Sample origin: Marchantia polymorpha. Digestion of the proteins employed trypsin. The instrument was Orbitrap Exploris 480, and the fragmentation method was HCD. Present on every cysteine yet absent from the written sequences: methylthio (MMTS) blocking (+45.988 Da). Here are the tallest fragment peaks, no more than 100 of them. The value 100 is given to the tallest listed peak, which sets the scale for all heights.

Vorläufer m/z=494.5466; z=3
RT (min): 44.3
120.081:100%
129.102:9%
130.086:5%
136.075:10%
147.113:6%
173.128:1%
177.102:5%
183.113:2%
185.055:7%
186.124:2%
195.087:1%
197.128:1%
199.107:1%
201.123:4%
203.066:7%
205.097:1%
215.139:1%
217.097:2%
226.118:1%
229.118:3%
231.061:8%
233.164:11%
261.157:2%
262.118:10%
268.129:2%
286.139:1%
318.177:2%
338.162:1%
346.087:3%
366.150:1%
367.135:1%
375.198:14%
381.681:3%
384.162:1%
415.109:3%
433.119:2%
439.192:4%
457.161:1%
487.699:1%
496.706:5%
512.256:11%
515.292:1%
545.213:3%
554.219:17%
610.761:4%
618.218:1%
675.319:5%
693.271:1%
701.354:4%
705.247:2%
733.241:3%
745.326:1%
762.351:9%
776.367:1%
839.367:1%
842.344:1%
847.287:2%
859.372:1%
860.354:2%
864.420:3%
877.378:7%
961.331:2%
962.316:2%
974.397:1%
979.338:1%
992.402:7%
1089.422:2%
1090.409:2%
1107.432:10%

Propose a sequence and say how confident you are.
1. GGFIDDDSYHGGNK, probability 99%

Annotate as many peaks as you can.
immonium F	120.081
y1-H2O	129.102
y1-NH3	130.086
immonium Y	136.075
y1	147.113
int. GF-CO	177.102
int. DS-H2O	185.055
int. HG	195.087
int. ID-CO	201.123
int. DS	203.066
int. GF	205.097
int. ID	229.118
int. DD	231.061
y2	261.157
b3	262.118
y3	318.177
y6^2	338.162
int. DDD	346.087
int. HGGN	366.150
b4	375.198
y7^2	381.681
int. DDDS	433.119
y8^2	439.192
y9-H2O^2	487.699
y9^2	496.706
y5	512.256
b10-H2O^2	545.213
b10^2	554.219
y11^2	610.761
y6	675.319
y7-NH3	745.326
y7	762.351
y8-H2O	859.372
y8-NH3	860.354
y8	877.378
y9-H2O	974.397
y9	992.402
b10-H2O	1089.422
y10-NH3	1090.409
b10	1107.432

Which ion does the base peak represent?
That's immonium F at m/z 120.081, in other words the immonium ion of phenylalanine.

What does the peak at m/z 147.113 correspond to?
The m/z 147.113 peak is y1, meaning the last residue (K), charge 1+.